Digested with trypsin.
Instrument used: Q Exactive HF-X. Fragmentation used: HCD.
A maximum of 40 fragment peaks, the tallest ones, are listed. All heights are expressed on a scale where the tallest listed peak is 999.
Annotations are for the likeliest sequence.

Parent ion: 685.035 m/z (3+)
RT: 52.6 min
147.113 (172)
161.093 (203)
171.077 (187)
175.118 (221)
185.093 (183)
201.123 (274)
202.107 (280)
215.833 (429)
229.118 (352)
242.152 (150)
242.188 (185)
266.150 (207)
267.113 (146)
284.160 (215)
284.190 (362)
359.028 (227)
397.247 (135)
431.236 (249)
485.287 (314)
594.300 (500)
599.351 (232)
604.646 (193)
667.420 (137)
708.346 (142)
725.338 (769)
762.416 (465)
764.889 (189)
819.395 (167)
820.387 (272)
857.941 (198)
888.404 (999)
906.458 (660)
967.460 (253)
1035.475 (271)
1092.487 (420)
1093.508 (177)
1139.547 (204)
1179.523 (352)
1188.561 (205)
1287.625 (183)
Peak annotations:
| m/z | ion |
|---|---|
| 147.113 | y1 |
| 762.416 | y6 |
| 1188.561 | y9 |
| 1287.625 | y10 |
| 708.346 | y11^2 |
| 764.889 | y12^2 |
| 857.941 | y14^2 |
| 906.458 | y15^2 |
| 604.646 | y15^3 |
| 242.188 | b2 |
| 266.150 | int(PSV-H2O) |
| 284.160 | int(PSV) |
| 397.247 | int(PSVL) |
Leading candidate: IKPSVLQVEC[+57.0215]HPYLNQK (confident, 99%)
Modifications: carbamidomethylation on C10
Molecular formula: C92H149N25O26S
Explained intensity: 27%
Backbone bonds with an ion: 8 of 16
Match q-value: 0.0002
Measured neutral mass: 2052.083 Da
Residues the ladder does not order: I1-K2, S4-V5, E9-H11, P12-Q16